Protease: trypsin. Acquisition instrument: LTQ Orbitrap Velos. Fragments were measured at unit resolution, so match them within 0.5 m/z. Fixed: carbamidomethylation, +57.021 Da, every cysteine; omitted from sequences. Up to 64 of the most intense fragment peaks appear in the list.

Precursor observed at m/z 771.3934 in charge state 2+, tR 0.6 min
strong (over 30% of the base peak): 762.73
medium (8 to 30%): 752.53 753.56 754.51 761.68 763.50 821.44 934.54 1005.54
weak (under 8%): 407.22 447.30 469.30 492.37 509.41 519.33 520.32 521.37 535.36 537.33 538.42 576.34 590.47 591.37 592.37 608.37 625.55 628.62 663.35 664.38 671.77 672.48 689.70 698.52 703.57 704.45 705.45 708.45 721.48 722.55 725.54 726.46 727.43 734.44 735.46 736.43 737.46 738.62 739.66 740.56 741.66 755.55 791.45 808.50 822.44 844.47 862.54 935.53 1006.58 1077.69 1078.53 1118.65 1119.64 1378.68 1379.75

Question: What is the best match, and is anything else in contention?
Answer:
  QASHLALSASETAQK (99%)

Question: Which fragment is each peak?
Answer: [(407.22, "b4-NH3"), (447.30, "y4"), (520.32, "b5-NH3"), (521.37, "b5-NH3 iso1"), (537.33, "b5"), (538.42, "b5 iso1"), (576.34, "y5"), (591.37, "b6-NH3"), (592.37, "b6-NH3 iso1"), (608.37, "b6"), (628.62, "y12++"), (663.35, "y6"), (664.38, "y6 iso1"), (703.57, "b7-H2O"), (704.45, "b7-NH3"), (705.45, "b7-NH3 iso1"), (721.48, "b7"), (722.55, "b7 iso1"), (734.44, "y7"), (735.46, "y7 iso1"), (762.73, "precursor-H2O++"), (808.50, "b8"), (821.44, "y8"), (822.44, "y8 iso1"), (934.54, "y9"), (935.53, "y9 iso1"), (1005.54, "y10"), (1006.58, "y10 iso1"), (1118.65, "y11"), (1119.64, "y11 iso1")]

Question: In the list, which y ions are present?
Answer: y4, y5, y6, y7, y8, y9, y10, y11 and y12.

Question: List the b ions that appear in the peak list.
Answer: b5, b6, b7 and b8.

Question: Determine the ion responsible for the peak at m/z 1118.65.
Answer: The ion y11 gives the peak at m/z 1118.65; it corresponds to the last 11 residues (LALSASETAQK), charge 1+.

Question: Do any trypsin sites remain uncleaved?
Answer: Count: 0.